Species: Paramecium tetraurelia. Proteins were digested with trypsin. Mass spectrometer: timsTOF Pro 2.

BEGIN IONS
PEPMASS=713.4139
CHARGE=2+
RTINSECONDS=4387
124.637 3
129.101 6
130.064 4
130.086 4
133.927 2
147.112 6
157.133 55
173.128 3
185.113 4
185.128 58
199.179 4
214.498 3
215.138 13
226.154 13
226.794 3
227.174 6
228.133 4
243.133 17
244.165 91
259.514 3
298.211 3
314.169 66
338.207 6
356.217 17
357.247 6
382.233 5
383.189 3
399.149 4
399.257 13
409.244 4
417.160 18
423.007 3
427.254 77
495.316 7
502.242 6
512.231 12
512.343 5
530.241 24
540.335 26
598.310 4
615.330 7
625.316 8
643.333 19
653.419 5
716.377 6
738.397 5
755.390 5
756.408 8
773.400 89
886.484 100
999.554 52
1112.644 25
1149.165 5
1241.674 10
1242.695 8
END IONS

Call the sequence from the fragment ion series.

A neutral mass of 1424.813 Da follows from the precursor at m/z 713.4139 with charge 2+.

From the C-terminus, the y series, with water plus one proton (19.018) as its origin:
y1 147.112: +128.094 = K
y2 244.165: +97.053 = P
y3 357.247: +113.082 = L/I
y5 615.330: +258.083 = maybe E + E
y6 716.377: +101.047 = T
y7 773.400: +57.023 = G
y8 886.484: +113.084 = L/I
y10 1112.644: +226.160 = maybe L/I + L/I
From the final y ion to the full peptide (MH+): 313.18 = a gap, left open

b ions in order from the N-terminus, measured from a proton (1.007):
b2 185.128: +184.121 = possibly A + L/I (order not shown)
b3 314.169: +129.041 = E
b4 427.254: +113.085 = L/I
b5 540.335: +113.081 = L/I
b6 653.419: +113.084 = L/I

Together the steps give <gap 184.121>ELLLGT<gap 258.083>LPK, with each open stretch written as its mass. L = Leu or Ile.

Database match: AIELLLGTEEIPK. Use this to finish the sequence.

184.121 = AI (calculated 184.121)
258.083 = EE (calculated 258.085)
Calculated mass 1424.813 Da; observed 1424.813 Da.

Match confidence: 99%
Ion assignments:
- y1-H2O+, 129.10
- y1-NH3+, 130.09
- y1+, 147.11
- a2+, 157.13
- b2+, 185.13
- int LL-CO, 199.18
- int IE-CO, 215.14
- y2-H2O+, 226.15
- int LL, 227.17
- int IE, 243.13
- y2+, 244.17
- b3+, 314.17
- int IEL-H2O, 338.21
- int IEL, 356.22
- y3+, 357.25
- a4+, 399.26
- b4-H2O+, 409.24
- int GTEE, 417.16
- b4+, 427.25
- a5+, 512.34
- b5+, 540.34
- y5-NH3+, 598.31
- y5+, 615.33
- b6+, 653.42
- y6+, 716.38
- y7-H2O+, 755.39
- y7+, 773.40
- y8+, 886.48
- y10+, 1112.64